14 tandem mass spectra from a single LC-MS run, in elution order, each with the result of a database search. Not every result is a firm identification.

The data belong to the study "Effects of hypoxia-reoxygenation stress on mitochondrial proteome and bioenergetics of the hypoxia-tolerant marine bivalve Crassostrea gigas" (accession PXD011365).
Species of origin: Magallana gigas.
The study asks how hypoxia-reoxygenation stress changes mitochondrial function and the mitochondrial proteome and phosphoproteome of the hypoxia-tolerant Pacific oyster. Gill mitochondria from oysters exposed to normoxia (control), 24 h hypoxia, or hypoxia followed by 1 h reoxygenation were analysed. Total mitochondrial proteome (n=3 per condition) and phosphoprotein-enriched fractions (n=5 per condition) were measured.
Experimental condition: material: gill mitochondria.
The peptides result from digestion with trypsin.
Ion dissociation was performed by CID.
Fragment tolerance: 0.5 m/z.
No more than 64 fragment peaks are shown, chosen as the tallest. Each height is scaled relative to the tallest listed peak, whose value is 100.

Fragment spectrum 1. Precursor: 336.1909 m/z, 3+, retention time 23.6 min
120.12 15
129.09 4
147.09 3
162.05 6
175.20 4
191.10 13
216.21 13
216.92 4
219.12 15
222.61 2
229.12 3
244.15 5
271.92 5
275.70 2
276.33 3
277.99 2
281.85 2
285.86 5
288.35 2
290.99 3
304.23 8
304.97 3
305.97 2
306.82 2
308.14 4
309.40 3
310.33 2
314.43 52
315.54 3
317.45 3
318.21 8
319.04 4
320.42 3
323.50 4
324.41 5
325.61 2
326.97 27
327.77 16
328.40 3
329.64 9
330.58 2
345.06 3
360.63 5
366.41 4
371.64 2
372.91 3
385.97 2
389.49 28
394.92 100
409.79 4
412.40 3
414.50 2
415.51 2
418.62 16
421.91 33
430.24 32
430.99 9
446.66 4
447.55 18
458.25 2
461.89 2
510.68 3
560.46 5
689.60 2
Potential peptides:
#1 FAVEEGKVK | almost certain, 99%
Mods: none | Elemental formula: C46H75N11O14 | Calculated monoisotopic mass: 1005.5495 Da | Precursor mass error: +1.4 ppm | Bond coverage: 6 of 8 | Species: Magallana gigas | Precursor neutral mass: 1005.551 Da | Order not fixed by the main ion series: G6-V8
Peak labels:
120.12  immonium F
147.09  y1
191.10  a2
216.21  y4^2
219.12  b2
318.21  b3
394.92  y7^2
430.24  y8^2
430.99  b8^2
560.46  y5

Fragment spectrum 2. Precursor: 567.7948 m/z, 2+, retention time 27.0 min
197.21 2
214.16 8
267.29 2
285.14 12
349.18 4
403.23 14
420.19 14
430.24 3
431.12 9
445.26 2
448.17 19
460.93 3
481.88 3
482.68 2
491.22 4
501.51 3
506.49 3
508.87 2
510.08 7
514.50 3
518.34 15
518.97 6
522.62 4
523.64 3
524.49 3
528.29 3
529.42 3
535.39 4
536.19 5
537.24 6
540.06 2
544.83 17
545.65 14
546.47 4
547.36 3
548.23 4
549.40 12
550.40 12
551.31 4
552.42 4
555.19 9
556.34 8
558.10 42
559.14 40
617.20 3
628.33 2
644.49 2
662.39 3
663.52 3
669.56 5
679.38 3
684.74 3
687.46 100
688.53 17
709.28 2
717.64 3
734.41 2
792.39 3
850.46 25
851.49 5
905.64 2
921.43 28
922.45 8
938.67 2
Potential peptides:
#1 VNAYPVGDATK | almost certain, 99%
Mods: none | Elemental formula: C50H79N13O17 | Calculated monoisotopic mass: 1133.5717 Da | Precursor mass error: +3.0 ppm | Bond coverage: 5 of 10 | Species: Magallana gigas | Precursor neutral mass: 1133.575 Da | Order not fixed by the main ion series: P5-V6, G7-K11
Peak labels:
214.16  b2
285.14  b3
420.19  a4
430.24  b4-H2O
431.12  b4-NH3
448.17  b4
491.22  y5
518.34  y10^2
528.29  b5-NH3
644.49  b6
687.46  y7
688.53  y7 isotope
850.46  y8
851.49  y8 isotope
921.43  y9
922.45  y9 isotope

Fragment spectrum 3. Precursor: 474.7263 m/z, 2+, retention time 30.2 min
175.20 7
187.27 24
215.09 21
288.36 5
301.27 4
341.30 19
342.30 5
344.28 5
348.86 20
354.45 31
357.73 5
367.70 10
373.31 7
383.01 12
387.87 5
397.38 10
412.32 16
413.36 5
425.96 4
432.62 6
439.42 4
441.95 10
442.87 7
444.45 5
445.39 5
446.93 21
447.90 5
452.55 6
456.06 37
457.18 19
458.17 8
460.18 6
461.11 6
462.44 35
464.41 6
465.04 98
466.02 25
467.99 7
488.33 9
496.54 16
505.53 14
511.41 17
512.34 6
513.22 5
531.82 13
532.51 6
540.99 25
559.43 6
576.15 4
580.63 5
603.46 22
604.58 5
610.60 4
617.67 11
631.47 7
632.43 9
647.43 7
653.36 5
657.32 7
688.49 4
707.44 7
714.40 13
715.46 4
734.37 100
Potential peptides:
#1 TLMDDPTR | highly likely, 95%
Mods: none | Elemental formula: C38H65N11O15S | Calculated monoisotopic mass: 947.4382 Da | Precursor mass error: -0.2 ppm | Bond coverage: 5 of 7 | Species: Magallana gigas | Precursor neutral mass: 947.438 Da | Order not fixed by the main ion series: T1-L2, P6-T7
Peak labels:
175.20  y1
187.27  a2
215.09  b2
367.70  y6^2
373.31  y3
461.11  b4
488.33  y4
576.15  b5
603.46  y5
604.58  y5 isotope
734.37  y6

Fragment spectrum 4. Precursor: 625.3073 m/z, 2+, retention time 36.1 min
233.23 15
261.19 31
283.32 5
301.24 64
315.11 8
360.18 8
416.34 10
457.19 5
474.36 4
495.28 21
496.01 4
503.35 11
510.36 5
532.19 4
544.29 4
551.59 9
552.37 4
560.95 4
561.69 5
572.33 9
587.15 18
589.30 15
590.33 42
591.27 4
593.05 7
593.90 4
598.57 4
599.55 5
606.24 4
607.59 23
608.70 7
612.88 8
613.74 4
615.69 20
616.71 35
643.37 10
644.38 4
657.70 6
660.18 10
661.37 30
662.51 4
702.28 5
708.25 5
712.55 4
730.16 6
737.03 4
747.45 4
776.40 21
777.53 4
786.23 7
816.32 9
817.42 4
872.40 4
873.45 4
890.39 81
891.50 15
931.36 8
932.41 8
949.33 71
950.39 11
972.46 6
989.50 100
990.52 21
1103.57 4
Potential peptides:
#1 FLVNDASSDPGK | almost certain, 99%
Mods: none | Elemental formula: C54H84N14O20 | Calculated monoisotopic mass: 1248.5986 Da | Precursor mass error: +1.1 ppm | Bond coverage: 9 of 11 | Species: Magallana gigas | Precursor neutral mass: 1248.600 Da | Order not fixed by the main ion series: F1-L2, P10-G11
Peak labels:
233.23  a2
261.19  b2
301.24  y3
360.18  b3
416.34  y4
474.36  b4
495.28  y10^2
503.35  y5
572.33  b5-NH3 or y6-H2O
589.30  b5
590.33  y6
591.27  y6 isotope
616.71  parent-H2O^2
643.37  b6-NH3 or y7-H2O
661.37  y7
662.51  y7 isotope
747.45  b7
776.40  y8
777.53  y8 isotope
872.40  y9-H2O
890.39  y9
891.50  y9 isotope
949.33  b9
950.39  b9 isotope
972.46  y10-NH3
989.50  y10
990.52  y10 isotope
1103.57  b11

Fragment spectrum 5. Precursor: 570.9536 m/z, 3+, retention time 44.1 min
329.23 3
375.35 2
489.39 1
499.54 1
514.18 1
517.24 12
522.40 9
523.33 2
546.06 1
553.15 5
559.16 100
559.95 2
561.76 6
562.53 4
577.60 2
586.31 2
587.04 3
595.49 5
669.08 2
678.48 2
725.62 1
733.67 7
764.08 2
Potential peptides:
#1 GSTPFKGNDEGVFISR | highly likely, 90%
Mods: none | Elemental formula: C75H115N21O25 | Calculated monoisotopic mass: 1709.8373 Da | Precursor mass error: +1.0 ppm | Bond coverage: 3 of 15 | Species: Magallana gigas | Precursor neutral mass: 1709.839 Da | Order not fixed by the main ion series: G1-T3, P4-V12, I14-R16
Peak labels:
517.24  b10^2 or y14-H2O^3
522.40  y4
523.33  y4 isotope
586.31  b12-H2O^2
595.49  b12^2
669.08  b13^2
733.67  y13^2

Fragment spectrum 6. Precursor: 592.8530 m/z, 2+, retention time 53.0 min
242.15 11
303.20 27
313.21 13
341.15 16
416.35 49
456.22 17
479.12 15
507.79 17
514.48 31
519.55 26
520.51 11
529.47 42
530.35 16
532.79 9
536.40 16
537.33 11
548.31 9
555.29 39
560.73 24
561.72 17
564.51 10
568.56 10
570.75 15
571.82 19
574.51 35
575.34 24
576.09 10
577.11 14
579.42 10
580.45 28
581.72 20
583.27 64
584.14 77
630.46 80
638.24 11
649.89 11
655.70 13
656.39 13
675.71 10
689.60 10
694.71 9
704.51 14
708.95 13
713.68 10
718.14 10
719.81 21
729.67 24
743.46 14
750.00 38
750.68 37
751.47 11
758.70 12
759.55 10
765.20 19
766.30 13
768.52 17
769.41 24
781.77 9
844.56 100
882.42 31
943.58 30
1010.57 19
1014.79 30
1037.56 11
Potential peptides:
#1 VAAVDVTLLQR | almost certain, 99%
Mods: none | Elemental formula: C52H93N15O16 | Calculated monoisotopic mass: 1183.6925 Da | Precursor mass error: -0.9 ppm | Bond coverage: 9 of 10 | Species: Magallana gigas | Precursor neutral mass: 1183.691 Da | Order not fixed by the main ion series: V1-A2
Peak labels:
242.15  b3
303.20  y2
313.21  a4
341.15  b4
416.35  y3
456.22  b5
507.79  y9^2
529.47  y4
530.35  y4 isotope
555.29  b6
584.14  parent-H2O^2
630.46  y5
656.39  b7
729.67  y6
769.41  b8
844.56  y7
882.42  b9
943.58  y8
1010.57  b10
1014.79  y9

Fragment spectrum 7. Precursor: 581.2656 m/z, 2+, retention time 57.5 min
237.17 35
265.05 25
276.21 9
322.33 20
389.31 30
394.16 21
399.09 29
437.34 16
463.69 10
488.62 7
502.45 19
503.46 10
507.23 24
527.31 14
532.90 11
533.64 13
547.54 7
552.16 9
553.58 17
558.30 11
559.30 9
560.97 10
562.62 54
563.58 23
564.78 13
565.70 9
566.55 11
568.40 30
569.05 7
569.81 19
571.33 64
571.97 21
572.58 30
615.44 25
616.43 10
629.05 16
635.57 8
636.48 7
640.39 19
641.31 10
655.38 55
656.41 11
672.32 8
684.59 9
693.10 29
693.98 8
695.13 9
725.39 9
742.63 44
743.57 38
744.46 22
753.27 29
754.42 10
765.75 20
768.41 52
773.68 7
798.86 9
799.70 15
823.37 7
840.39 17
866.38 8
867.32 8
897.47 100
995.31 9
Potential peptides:
#1 TYELSMDFR | almost certain, 99%
Mods: none | Elemental formula: C51H76N12O17S | Calculated monoisotopic mass: 1160.5172 Da | Precursor mass error: -0.5 ppm | Bond coverage: 6 of 8 | Species: Magallana gigas | Precursor neutral mass: 1160.517 Da | Order not fixed by the main ion series: T1-Y2, F8-R9
Peak labels:
237.17  a2
265.05  b2
322.33  y2
394.16  b3
437.34  y3
507.23  b4
568.40  y4
572.58  parent-H2O^2
655.38  y5
656.41  y5 isotope
725.39  b6
768.41  y6
823.37  b7-NH3
840.39  b7
897.47  y7

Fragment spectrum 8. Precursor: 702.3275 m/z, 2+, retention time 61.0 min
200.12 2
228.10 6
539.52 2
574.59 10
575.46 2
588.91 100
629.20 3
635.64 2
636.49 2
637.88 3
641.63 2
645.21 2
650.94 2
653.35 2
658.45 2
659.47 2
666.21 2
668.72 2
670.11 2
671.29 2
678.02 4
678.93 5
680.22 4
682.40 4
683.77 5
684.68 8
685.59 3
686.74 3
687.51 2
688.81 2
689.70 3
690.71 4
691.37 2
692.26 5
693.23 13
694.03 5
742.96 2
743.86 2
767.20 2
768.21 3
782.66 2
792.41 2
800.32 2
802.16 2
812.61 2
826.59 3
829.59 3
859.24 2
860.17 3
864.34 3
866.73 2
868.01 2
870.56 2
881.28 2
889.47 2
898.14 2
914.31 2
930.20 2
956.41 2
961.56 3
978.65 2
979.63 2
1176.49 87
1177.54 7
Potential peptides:
#1 NIPSYFDSEFGK | more likely than not, 80%
#2 other | less likely, 20%
Precursor neutral mass: 1402.640 Da
Peak labels:
200.12  a2
228.10  b2
588.91  y10^2
682.40  y6
693.23  parent-H2O^2
829.59  y7
1176.49  y10
1177.54  y10 isotope

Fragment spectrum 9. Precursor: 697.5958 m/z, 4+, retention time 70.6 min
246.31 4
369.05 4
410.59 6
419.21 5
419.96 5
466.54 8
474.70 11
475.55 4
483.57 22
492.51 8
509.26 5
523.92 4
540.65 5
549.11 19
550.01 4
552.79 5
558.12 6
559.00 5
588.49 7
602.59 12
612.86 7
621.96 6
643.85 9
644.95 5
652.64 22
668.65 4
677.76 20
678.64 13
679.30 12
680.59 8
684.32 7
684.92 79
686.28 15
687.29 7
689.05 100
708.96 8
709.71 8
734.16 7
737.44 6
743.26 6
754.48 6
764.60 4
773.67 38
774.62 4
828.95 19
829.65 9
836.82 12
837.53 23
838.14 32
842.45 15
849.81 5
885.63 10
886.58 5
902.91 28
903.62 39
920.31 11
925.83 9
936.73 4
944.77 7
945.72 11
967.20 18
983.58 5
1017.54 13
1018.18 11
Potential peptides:
#1 QLRDLQTQMQELQEDLDAEKEAR | almost certain, 99%
Mods: none | Elemental formula: C114H191N35O44S | Calculated monoisotopic mass: 2786.3505 Da | Precursor mass error: +1.3 ppm | Bond coverage: 8 of 22 | Species: Magallana gigas | Precursor neutral mass: 2786.354 Da | Order not fixed by the main ion series: Q1-Q6, M9-Q10, Q13-D15, L16-E21, A22-R23
Peak labels:
246.31  y2
466.54  y8^2
602.59  y15^3
621.96  b10^2
652.64  y11^2
686.28  b11^2 or y6-NH3
708.96  y12^2
737.44  b6-NH3
754.48  b6
773.67  y13^2
837.53  y14^2 or b7-H2O
902.91  y15^2
967.20  y16^2
983.58  b8
1017.54  y17^2

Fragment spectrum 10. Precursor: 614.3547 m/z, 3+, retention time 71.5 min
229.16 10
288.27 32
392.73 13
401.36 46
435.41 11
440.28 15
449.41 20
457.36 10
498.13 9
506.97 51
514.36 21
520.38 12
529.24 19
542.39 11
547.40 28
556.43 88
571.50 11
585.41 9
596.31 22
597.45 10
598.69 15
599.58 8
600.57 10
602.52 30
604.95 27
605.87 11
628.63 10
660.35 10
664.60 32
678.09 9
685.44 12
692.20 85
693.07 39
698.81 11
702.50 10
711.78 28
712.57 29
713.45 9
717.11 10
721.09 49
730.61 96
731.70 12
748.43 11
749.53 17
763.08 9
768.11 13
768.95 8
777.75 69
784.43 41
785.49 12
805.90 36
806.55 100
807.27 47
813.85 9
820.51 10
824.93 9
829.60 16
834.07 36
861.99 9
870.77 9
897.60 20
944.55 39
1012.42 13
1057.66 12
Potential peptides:
#1 TLREQGVLDVDTLLLR | almost certain, 99%
Mods: none | Elemental formula: C80H141N23O26 | Calculated monoisotopic mass: 1840.0418 Da | Precursor mass error: +0.2 ppm | Bond coverage: 10 of 15 | Precursor neutral mass: 1840.042 Da | Order not fixed by the main ion series: L2-G6, D11-T12
Peak labels:
288.27  y2
392.73  b7^2
401.36  y3
449.41  b8^2
506.97  b9^2
514.36  y4
529.24  y9^2
556.43  b10^2
664.60  b12^2
685.44  b6
721.09  b13^2
730.61  y6
731.70  y6 isotope
777.75  b14^2
784.43  b7
785.49  b7 isotope
829.60  y7
834.07  b15^2
870.77  y15^2
897.60  b8
944.55  y8
1012.42  b9
1057.66  y9

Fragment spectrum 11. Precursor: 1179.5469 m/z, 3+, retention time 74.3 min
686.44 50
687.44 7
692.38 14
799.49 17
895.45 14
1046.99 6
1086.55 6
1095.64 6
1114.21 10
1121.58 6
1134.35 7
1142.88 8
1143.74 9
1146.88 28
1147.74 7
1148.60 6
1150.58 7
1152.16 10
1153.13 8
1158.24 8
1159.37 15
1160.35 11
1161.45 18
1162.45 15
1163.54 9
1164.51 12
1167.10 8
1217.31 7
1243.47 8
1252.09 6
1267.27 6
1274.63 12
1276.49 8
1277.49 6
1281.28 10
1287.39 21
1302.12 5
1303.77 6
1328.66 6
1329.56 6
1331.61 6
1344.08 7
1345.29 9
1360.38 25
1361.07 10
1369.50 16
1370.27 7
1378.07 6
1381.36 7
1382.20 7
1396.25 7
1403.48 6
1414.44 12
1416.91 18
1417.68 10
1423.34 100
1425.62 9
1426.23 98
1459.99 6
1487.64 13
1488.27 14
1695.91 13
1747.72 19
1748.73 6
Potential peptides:
#1 TSNFLEPAEGLGEDSTVNMDNNSESVIPQGAWK | highly likely, 90%
Mods: none | Elemental formula: C150H230N40O57S | Calculated monoisotopic mass: 3535.6049 Da | Precursor mass error: +3.9 ppm | Bond coverage: 9 of 32 | Precursor neutral mass: 3535.619 Da | Order not fixed by the main ion series: T1-L5, P7-E9, G10-G12, E13-V17, N18-E24, S25-V26, P28-W32
Peak labels:
686.44  y6
687.44  y6 isotope
692.38  b6
799.49  y7
895.45  y16^2
1152.16  y21-H2O^2
1159.37  b11 or b22-H2O^2
1161.45  y21^2
1274.63  y24^2
1276.49  b24^2
1328.66  b13-NH3
1369.50  b26^2
1423.34  y27^2
1426.23  b27^2
1487.64  y28^2
1695.91  b32^2
1747.72  b17
1748.73  b17 isotope

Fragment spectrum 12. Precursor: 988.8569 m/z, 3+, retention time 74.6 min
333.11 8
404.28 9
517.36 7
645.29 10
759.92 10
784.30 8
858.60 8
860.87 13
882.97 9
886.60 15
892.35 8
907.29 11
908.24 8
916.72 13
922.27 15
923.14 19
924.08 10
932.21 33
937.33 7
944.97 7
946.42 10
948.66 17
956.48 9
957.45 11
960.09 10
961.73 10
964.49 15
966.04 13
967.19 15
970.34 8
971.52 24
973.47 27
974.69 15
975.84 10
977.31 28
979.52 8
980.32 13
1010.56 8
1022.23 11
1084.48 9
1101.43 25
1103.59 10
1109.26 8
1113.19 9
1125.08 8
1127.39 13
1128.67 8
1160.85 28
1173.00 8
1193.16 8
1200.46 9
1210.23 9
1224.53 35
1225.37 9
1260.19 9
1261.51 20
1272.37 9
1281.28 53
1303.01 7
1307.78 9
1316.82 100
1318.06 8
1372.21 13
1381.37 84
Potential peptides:
#1 LQVEHTVTEEVTGIDLVQSQIQIAEGK | almost certain, 99%
Mods: none | Elemental formula: C128H214N34O46 | Calculated monoisotopic mass: 2963.5451 Da | Precursor mass error: +1.3 ppm | Bond coverage: 10 of 26 | Precursor neutral mass: 2963.549 Da | Order not fixed by the main ion series: L1-E9, E10-L16, Q20-I21, G26-K27
Peak labels:
333.11  y3
404.28  y4 or b7^2
517.36  y5
645.29  y6
759.92  b14-H2O^2
882.97  b16^2
886.60  y8
932.21  b17^2
956.48  y9-NH3
964.49  y18^2
973.47  y9
1084.48  y10-NH3
1101.43  y10
1160.85  b21^2
1200.46  y11
1224.53  b22^2
1272.37  b23-H2O^2
1281.28  b23^2
1307.78  b24-H2O^2
1316.82  b24^2
1372.21  b25-H2O^2
1381.37  b25^2

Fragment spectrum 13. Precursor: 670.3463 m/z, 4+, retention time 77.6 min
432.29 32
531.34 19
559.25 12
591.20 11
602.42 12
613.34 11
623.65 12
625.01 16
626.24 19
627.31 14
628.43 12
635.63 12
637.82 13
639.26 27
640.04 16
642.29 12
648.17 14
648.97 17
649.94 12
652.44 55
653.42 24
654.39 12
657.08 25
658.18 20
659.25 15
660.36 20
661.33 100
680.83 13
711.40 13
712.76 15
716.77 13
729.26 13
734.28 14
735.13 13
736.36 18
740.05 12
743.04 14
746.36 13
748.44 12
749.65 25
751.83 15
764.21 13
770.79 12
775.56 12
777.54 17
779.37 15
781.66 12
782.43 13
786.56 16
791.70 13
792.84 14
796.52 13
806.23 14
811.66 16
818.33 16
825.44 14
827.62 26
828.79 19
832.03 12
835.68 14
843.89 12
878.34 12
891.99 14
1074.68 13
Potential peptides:
#1 ILPEGEGEVQEYIDIIDYAVGLSR | highly likely, 90%
Mods: none | Elemental formula: C120H188N28O41 | Calculated monoisotopic mass: 2677.3487 Da | Precursor mass error: +2.8 ppm | Bond coverage: 6 of 23 | Precursor neutral mass: 2677.356 Da | Order not fixed by the main ion series: I1-E6, G7-E8, V9-E11, Y12-Y18, G21-R24
Peak labels:
432.29  y4
531.34  y5
602.42  y6
639.26  b6
749.65  y13^2
825.44  b8
1074.68  b19^2

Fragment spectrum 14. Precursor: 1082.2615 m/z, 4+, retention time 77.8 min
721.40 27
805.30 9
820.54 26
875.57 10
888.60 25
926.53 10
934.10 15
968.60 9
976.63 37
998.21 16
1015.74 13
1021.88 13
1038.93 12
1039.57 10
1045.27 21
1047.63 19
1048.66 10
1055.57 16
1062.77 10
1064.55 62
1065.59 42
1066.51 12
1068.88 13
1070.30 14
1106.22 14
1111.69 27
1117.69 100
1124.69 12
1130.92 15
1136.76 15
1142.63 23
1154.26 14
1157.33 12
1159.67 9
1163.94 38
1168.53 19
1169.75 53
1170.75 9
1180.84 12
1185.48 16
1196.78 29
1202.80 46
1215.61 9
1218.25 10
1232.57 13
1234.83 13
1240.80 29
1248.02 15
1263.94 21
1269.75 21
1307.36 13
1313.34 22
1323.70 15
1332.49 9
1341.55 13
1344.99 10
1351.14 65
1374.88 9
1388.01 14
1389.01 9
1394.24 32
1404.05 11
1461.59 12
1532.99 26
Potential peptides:
#1 HTHDNIDTAADNTM[Oxidation]DVVQDLLQSLEEAASQAGVVNSMIEK | almost certain, 98%
Mods: oxidation on M14 | Elemental formula: C178H289N51O70S2 | Calculated monoisotopic mass: 4325.0064 Da | Precursor mass error: +2.4 ppm | Bond coverage: 12 of 39 | Precursor neutral mass: 4325.017 Da | Order not fixed by the main ion series: H1-V17, S23-A28, S29-Q30, G32-V33, N35-I38
Peak labels:
721.40  y6
820.54  y7
934.10  b17^2
976.63  y9
998.21  b18^2
1047.63  y10
1048.66  y10 isotope
1055.57  b19^2
1117.69  b31^3
1168.53  b21^2
1169.75  b33^3
1202.80  b34^3
1232.57  b22^2
1351.14  b38^3
1394.24  b39^3
1532.99  b28^2